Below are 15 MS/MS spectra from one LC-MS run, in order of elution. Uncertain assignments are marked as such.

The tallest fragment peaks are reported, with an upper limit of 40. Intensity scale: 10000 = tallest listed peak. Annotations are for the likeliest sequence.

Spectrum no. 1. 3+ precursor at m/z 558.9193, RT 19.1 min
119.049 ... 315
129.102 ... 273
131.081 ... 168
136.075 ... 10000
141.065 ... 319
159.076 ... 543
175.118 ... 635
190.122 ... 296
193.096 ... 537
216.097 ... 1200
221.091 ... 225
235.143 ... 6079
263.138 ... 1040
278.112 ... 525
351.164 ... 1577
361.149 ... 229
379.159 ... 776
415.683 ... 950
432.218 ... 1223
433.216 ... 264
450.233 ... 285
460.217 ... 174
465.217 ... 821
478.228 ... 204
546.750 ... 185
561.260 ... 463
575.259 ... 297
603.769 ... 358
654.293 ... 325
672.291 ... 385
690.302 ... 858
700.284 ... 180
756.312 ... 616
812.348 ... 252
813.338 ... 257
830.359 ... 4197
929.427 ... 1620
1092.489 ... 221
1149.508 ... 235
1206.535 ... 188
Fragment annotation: immonium Y at 136.075; y1 at 175.118; a1 at 193.096; internal TGG at 216.097; b1 at 221.091; internal GGY at 278.112; internal TGGY at 379.159; y4 at 432.218; a4 at 450.233; b4-H2O at 460.217; b4 at 478.228; y5 at 561.260; y6-H2O at 672.291; y6 at 690.302
Ranking:
  [+57.0215]-YVTGGYVGMEEAGER: 20%
  YVTGGYVGM[+57.0215]EEAGER: 15%
Observed mass: 1673.736 Da

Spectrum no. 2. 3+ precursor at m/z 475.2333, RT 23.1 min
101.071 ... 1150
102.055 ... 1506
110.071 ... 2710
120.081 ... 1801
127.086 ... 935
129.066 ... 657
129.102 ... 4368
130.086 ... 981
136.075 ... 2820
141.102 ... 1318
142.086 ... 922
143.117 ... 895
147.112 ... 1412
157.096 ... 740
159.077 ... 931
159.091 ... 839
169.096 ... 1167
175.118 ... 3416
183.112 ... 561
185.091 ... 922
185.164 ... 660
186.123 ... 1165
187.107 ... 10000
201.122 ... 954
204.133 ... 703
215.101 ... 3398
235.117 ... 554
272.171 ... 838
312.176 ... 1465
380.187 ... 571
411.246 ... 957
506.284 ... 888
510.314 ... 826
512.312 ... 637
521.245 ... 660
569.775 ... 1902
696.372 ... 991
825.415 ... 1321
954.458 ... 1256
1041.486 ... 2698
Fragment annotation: immonium E at 102.055; immonium H at 110.071; internal AP-CO at 141.102; internal PS-CO at 157.096; internal AP at 169.096; y1 at 175.118; internal PS at 185.091; a2 at 187.107; b2 at 215.101; y2 at 312.176; y9+++ at 380.187; y3 at 411.246; y4 at 510.314; y8++ at 521.245; y9++ at 569.775; y5 at 696.372; y6 at 825.415; y7 at 954.458; y8 at 1041.486
Ranking:
  DVAPSEEE[+57.0215]VVHR: 70%
Observed mass: 1422.678 Da

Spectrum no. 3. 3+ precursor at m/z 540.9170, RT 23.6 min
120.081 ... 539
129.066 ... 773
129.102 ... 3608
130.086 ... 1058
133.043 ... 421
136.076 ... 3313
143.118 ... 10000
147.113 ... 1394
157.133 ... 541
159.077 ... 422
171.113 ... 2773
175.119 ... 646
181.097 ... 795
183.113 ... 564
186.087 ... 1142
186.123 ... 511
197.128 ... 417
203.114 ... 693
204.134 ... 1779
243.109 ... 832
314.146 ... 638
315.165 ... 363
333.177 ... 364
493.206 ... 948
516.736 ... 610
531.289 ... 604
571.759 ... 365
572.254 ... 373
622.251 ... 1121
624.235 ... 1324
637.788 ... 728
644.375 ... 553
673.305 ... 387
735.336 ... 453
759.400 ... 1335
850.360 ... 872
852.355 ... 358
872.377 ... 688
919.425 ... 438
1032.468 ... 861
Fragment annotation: internal AG at 129.066; y1-H2O at 129.102; y1-NH3 at 130.086; immonium C(cam) at 133.043; a2 at 143.118; y1 at 147.113; b2 at 171.113; internal GQ at 186.087; y2-H2O at 186.123; y2 at 204.134; internal GGQ at 243.109; internal AGGQ at 314.146; y3-H2O at 315.165; y3 at 333.177; y4 at 493.206; y5 at 622.251; y6 at 735.336; y7 at 850.360
Ranking:
  GLAGGQVM[+57.0215]DLEC[+57.0215]EGK: 45%
  [+57.0215]-GLAGGQVMDLEC[+57.0215]EGK: 10%
Observed mass: 1619.729 Da

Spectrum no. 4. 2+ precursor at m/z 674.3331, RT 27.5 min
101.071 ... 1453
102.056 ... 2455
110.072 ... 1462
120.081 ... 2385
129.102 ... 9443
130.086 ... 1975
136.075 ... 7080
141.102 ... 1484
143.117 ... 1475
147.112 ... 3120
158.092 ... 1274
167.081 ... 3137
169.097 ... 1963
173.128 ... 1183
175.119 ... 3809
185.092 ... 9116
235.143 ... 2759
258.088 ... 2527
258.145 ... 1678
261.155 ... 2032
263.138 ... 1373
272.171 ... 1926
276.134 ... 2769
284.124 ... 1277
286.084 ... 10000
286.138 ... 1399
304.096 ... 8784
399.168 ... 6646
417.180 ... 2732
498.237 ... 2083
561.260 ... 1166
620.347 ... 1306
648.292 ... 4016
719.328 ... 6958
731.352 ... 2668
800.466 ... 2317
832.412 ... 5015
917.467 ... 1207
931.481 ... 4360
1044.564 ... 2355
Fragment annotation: immonium E at 102.056; y1-H2O at 129.102; y1-NH3 at 130.086; y1 at 147.112; y2 at 261.155; b2-H2O at 286.084; b2 at 304.096; b3-H2O at 399.168; b3 at 417.180; b4-H2O at 498.237; y5 at 561.260; y6 at 648.292; y7 at 719.328; y8 at 832.412; y9 at 931.481; y10 at 1044.564
Ranking:
  [+43.0058]-EMIVLASGNENK: 30%
Observed mass: 1346.652 Da

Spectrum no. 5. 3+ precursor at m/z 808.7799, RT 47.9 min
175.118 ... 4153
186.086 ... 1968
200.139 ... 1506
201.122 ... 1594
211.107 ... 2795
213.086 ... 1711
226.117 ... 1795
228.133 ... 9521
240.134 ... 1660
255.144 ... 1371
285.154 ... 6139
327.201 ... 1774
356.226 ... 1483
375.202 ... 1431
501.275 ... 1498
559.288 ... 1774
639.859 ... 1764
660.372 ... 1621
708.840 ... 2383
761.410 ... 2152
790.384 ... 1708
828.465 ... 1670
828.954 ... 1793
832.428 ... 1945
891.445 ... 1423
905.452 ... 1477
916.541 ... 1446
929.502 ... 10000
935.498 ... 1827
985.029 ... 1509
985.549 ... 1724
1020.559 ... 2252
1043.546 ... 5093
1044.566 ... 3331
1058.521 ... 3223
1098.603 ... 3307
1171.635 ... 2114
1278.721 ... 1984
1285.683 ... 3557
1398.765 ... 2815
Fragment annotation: y1 at 175.118; internal QG at 186.086; a2 at 200.139; internal SI at 201.122; b2-NH3 at 211.107; b2 at 228.133; b3 at 285.154; internal GVAV at 327.201; internal INK at 356.226; y6 at 660.372; y7 at 761.410; y16++ at 828.465; y9 at 929.502; y18++ at 935.498; y19++ at 985.029; y20++ at 1020.559; y10 at 1043.546; y22++ at 1098.603; y11 at 1171.635; y12 at 1285.683; y13 at 1398.765
Ranking:
  VQGVAVVDGSIINKNPATGEVISR selected as M+1: 99%
Modifications: none | Backbone bonds with an ion: 14 of 23 | Organism: Phaeodactylum tricornutum | Observed mass: 2423.318 Da (M+1 peak) | Order taken from the database: V1-Q2, V7-D8, G9-I11, P16-A17, G19-S23

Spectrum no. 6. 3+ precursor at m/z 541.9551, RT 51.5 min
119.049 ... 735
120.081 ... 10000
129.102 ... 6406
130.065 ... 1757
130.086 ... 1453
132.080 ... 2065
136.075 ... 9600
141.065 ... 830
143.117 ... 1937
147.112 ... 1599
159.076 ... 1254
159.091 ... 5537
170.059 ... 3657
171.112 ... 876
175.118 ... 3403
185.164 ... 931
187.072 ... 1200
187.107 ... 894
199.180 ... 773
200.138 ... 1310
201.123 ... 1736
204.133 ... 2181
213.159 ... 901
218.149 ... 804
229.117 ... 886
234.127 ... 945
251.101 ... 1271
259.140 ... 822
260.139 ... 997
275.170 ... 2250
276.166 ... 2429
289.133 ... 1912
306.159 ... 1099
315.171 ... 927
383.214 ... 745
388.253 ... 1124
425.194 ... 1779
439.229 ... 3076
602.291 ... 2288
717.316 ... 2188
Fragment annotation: immonium F at 120.081; y1-H2O at 129.102; y1-NH3 at 130.086; y1 at 147.112; immonium W at 159.091; y2-H2O at 200.138; y2-NH3 at 201.123; y2 at 218.149; a2 at 306.159
Ranking:
  WFQDKFE[+57.0215]GVVLAK: 15%
  WFQD[+57.0215]KFEGVVLAK: 10%
  [+57.0215]-WFQDKFEGVVLAK: 5%
Observed mass: 1622.843 Da

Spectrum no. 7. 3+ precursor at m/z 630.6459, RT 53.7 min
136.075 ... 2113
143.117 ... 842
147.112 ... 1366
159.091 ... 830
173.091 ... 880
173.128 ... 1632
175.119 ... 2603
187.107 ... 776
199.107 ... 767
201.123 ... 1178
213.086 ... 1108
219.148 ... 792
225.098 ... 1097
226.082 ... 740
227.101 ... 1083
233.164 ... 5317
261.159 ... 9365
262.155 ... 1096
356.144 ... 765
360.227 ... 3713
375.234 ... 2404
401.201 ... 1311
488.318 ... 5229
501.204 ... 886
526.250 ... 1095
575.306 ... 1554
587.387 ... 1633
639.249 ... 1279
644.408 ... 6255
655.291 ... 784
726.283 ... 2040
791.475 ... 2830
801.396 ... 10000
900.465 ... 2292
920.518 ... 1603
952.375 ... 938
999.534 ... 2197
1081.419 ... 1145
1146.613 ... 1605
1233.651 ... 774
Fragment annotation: y1 at 175.119; b2-H2O at 225.098; b2-NH3 at 226.082; internal PEE at 356.144; y3 at 375.234; y4 at 488.318; b4-H2O at 501.204; y5 at 587.387; b5-NH3 at 639.249; y6 at 644.408; b6-NH3 at 726.283; y7 at 791.475; y8 at 920.518; b8-NH3 at 952.375; b9-NH3 at 1081.419; y10 at 1146.613; y11 at 1233.651
Ranking:
  QNEFHSPEEFGVLLSR selected as M+1: 99%
Modifications: none | Backbone bonds with an ion: 9 of 15 | Organism: Phaeodactylum tricornutum | Observed mass: 1888.916 Da (M+1 peak) | Order taken from the database: Q1-H5, P7-E8, L14-S15

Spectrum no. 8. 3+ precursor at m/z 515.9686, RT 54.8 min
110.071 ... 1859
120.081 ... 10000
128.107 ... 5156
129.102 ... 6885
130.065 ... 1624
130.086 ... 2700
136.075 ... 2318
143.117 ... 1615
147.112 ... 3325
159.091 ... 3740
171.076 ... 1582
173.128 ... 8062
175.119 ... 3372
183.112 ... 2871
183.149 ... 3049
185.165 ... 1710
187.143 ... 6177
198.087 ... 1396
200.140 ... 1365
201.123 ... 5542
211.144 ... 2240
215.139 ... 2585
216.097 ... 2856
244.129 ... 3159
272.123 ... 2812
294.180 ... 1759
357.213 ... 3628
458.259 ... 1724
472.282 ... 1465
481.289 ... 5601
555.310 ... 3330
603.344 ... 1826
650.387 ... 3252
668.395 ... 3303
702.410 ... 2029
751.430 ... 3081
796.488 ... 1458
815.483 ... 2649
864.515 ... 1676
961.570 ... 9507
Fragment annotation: immonium F at 120.081; y1-H2O at 129.102; y1-NH3 at 130.086; y1 at 147.112; a2 at 173.128; b2-H2O at 183.112; internal PL-CO at 183.149; internal TL-CO at 187.143; b2 at 201.123; internal PL at 211.144; internal TL at 215.139; internal DK at 244.129; internal N[+0.9840]GV at 272.123; y2 at 294.180; internal DKI at 357.213; internal LTDK at 458.259; y8-H2O++ at 472.282; y8++ at 481.289; internal PLTDK at 555.310; y5 at 650.387; internal PLTDKI at 668.395; y6 at 751.430; y7 at 864.515; y8 at 961.570
Ranking:
  VTLN[+0.9840]GVPLTDKIFK: 90%
Modifications: deamidation on N4 | Backbone bonds with an ion: 7 of 13 | Organism: Phaeodactylum tricornutum | Observed mass: 1544.884 Da | Order taken from the database: V1-T2, L3-V6, D10-I12

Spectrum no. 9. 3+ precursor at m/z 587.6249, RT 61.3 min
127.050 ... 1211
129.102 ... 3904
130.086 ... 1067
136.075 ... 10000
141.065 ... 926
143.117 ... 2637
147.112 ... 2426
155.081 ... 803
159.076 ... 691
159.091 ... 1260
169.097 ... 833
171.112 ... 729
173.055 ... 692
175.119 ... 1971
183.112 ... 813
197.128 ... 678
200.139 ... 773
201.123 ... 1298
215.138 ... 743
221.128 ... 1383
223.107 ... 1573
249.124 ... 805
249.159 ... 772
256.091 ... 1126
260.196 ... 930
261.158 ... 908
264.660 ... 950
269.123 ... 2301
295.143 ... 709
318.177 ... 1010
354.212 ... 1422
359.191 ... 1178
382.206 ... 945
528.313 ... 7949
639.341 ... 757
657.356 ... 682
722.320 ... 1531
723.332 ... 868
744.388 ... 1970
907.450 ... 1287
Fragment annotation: y1-H2O at 129.102; y1-NH3 at 130.086; immonium Y at 136.075; y1 at 147.112; internal PG at 155.081; b2 at 173.055; internal TF-CO at 221.128; internal TF at 249.124; b3-H2O at 256.091; y2 at 260.196; internal FL at 261.158; y5++ at 264.660; internal PGN at 269.123; internal FF at 295.143; internal PGNI at 382.206; y5 at 528.313; y6-H2O at 639.341; y6 at 657.356; b7-H2O at 722.320; y7 at 744.388; y8 at 907.450
Ranking:
  GDTATFFLYSEPGNIK selected as M+1: 90%
Modifications: none | Backbone bonds with an ion: 7 of 15 | Organism: Phaeodactylum tricornutum | Observed mass: 1759.853 Da (M+1 peak) | Order taken from the database: G1-D2, T3-L8, P12-N14

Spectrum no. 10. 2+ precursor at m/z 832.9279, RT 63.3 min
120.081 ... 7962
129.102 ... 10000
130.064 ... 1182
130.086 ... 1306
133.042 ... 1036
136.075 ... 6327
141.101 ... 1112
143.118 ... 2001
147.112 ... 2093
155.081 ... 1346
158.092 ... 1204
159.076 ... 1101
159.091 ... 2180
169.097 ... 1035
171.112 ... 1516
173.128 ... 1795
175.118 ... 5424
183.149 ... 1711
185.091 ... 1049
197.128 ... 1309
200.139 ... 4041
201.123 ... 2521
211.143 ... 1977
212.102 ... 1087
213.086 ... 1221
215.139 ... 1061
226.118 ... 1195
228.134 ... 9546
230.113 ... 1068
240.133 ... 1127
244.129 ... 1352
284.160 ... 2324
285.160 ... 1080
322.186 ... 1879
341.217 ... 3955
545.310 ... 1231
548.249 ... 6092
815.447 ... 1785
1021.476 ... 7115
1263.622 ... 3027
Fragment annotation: immonium F at 120.081; a1 at 129.102; y1-NH3 at 130.086; immonium C(cam) at 133.042; y1 at 147.112; internal PG at 155.081; internal VP at 197.128; a2 at 200.139; internal PGA at 226.118; b2 at 228.134; b3 at 341.217; b5 at 545.310; y5 at 548.249; y10 at 1021.476
Ranking:
  [+57.0215]-VAIFGVPGAFTPGC[+57.0215]SK: 40%
Observed mass: 1663.841 Da

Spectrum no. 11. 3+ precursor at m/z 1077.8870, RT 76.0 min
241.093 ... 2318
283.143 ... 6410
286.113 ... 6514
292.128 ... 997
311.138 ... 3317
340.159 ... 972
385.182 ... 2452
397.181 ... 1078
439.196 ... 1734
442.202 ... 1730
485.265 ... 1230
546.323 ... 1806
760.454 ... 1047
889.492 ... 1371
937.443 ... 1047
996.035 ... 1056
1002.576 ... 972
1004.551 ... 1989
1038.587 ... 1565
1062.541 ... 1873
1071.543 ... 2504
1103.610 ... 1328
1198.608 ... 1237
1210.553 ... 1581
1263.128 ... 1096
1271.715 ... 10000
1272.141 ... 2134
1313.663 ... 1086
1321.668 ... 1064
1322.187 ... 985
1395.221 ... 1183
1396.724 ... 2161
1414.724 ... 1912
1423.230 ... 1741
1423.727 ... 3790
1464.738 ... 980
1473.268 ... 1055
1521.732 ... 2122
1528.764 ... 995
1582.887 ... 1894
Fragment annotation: a2 at 283.143; internal YQ at 292.128; b2 at 311.138; b3 at 439.196; y5 at 546.323; y7 at 760.454; y8 at 889.492; y9 at 1002.576; precursor-H2O+++ at 1071.543; y12 at 1271.715; y27++ at 1396.724; y15 at 1582.887
Ranking:
  FYQPTSWLSAGHGSEPTIPATLETIQASLK selected as M+1: 90%
Modifications: none | Backbone bonds with an ion: 8 of 29 | Organism: Phaeodactylum tricornutum | Observed mass: 3230.639 Da (M+1 peak) | Order taken from the database: F1-Y2, P4-E15, P16-I18, P19-T21, T24-I25, Q26-K30

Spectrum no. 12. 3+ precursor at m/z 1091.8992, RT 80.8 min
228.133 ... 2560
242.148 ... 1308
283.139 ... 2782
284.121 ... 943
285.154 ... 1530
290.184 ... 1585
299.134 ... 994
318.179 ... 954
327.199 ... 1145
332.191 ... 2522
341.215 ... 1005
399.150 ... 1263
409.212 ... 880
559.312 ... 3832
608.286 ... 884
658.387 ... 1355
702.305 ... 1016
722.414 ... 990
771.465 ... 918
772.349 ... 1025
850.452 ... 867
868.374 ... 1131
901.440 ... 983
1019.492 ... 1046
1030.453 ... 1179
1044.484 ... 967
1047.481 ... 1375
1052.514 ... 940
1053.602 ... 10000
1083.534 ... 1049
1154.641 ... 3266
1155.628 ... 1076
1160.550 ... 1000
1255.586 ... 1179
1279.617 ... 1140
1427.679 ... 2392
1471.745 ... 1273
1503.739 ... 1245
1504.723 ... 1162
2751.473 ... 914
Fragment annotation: b2 at 228.133; internal QI at 242.148; internal PGQ at 283.139; internal GQV at 285.154; internal VLN at 327.199; y3 at 332.191; internal QVL at 341.215; y5 at 559.312; y6 at 658.387; y7 at 771.465; b6 at 772.349; y16-NH3++ at 850.452; b8-NH3 at 1030.453; b8 at 1047.481; y10 at 1053.602; y11 at 1154.641; b9 at 1160.550; b12-NH3 at 1427.679
Ranking:
  INQETE[+57.0215]FQIGQVLNVDSFTPGQLVNIQGK: 15%
  INQE[+57.0215]TEFQIGQVLNVDSFTPGQLVNIQGK: 15%
  [+57.0215]-INQETEFQIGQVLNVDSFTPGQLVNIQGK: 5%
Observed mass: 3272.676 Da

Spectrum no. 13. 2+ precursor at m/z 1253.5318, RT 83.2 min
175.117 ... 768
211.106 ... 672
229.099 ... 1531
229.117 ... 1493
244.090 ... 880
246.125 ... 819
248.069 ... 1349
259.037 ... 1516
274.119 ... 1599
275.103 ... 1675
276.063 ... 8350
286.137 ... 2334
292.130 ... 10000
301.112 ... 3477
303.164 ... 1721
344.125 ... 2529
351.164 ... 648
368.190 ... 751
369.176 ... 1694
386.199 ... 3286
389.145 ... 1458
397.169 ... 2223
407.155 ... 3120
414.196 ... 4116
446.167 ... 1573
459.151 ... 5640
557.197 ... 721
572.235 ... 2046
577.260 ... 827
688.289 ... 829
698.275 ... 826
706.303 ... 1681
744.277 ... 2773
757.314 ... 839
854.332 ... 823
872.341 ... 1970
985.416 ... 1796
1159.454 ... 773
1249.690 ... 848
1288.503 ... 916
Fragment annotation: internal GDA at 244.090; y2-H2O at 274.119; internal GDL at 286.137; y2 at 292.130; b4 at 301.112; internal PMD at 344.125; a5 at 386.199; y3-H2O at 389.145; y3 at 407.155; b5 at 414.196; internal GLDC[+57.0215] at 446.167; internal PMDD at 459.151; internal PMDDI at 572.235; y5 at 577.260; y6-H2O at 688.289; y6 at 706.303; b8 at 757.314; b9-H2O at 854.332; b9 at 872.341; b10 at 985.416
Ranking:
  AGGDLPMDDIGDATNEEVEGLDC[+57.0215]L: 90%
Modifications: carbamidomethylation on C23 | Backbone bonds with an ion: 9 of 23 | Organism: Phaeodactylum tricornutum | Observed mass: 2505.049 Da | Order taken from the database: A1-D4, P6-D8, G11-V18, G20-L21, C23-L24

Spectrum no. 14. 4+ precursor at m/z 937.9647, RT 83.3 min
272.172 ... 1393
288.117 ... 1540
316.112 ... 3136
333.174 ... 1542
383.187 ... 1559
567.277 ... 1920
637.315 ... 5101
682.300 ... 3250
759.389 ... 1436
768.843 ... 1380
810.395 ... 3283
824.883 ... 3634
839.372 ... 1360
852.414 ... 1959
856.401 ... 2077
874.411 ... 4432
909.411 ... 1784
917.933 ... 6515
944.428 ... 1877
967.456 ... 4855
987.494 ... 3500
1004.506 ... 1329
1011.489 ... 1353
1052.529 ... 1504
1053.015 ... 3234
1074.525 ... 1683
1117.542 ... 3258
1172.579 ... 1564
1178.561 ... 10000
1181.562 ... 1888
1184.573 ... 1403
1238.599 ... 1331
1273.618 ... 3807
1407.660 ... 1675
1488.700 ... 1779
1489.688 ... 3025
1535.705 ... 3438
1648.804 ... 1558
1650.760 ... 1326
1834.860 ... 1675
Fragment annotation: internal SAE at 288.117; internal AED at 316.112; y3 at 333.174; b4-H2O at 383.187; y5 at 567.277; b12++ at 637.315; y6 at 682.300; y7 at 810.395; y15++ at 824.883; b8-H2O at 856.401; b8 at 874.411; y16-NH3++ at 909.411; y16++ at 917.933; y17++ at 967.456; b9 at 987.494; y19++ at 1052.529; b10 at 1074.525; y11 at 1178.561; y21++ at 1181.562; b11-H2O at 1184.573; b12 at 1273.618; y14 at 1535.705; y16 at 1834.860
Ranking:
  LSAEDKETLSQAIEEGLVWLENNPAAEKDAYDAK selected as M+1: 90%
Modifications: none | Backbone bonds with an ion: 15 of 33 | Organism: Phaeodactylum tricornutum | Observed mass: 3747.830 Da (M+1 peak) | Order taken from the database: L1-T8, Q11-A12, G16-L17, E21-N23, P24-E27, A30-Y31, D32-K34

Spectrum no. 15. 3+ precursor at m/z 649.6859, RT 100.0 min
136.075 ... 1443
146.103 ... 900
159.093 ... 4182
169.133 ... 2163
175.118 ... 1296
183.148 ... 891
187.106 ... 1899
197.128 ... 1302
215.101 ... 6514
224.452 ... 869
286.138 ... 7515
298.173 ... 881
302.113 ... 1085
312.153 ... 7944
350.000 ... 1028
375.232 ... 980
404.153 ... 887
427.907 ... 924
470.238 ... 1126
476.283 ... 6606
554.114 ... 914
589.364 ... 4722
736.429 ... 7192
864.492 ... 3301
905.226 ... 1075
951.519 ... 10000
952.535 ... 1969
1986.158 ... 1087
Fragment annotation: immonium W at 159.093; internal PV-CO at 169.133; y1 at 175.118; a2 at 187.106; internal PV at 197.128; b2 at 215.101; b3 at 286.138; internal DW at 302.113; internal PVD at 312.153; y3 at 375.232; y4 at 476.283; y5 at 589.364; y6 at 736.429; y7 at 864.492; y8 at 951.519
Ranking:
  VDALPVDWVSQFLTTVR selected as M+1: 99%
Modifications: none | Backbone bonds with an ion: 9 of 16 | Organism: Phaeodactylum tricornutum | Observed mass: 1946.036 Da (M+1 peak) | Order taken from the database: V1-D2, L4-V9, T15-V16

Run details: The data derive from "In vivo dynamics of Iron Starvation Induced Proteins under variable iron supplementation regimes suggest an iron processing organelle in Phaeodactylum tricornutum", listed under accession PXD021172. The specimen is from Phaeodactylum tricornutum. Sample details: material: cells. The proteins had been digested by trypsin. What were the spectra measured on? Q Exactive Plus.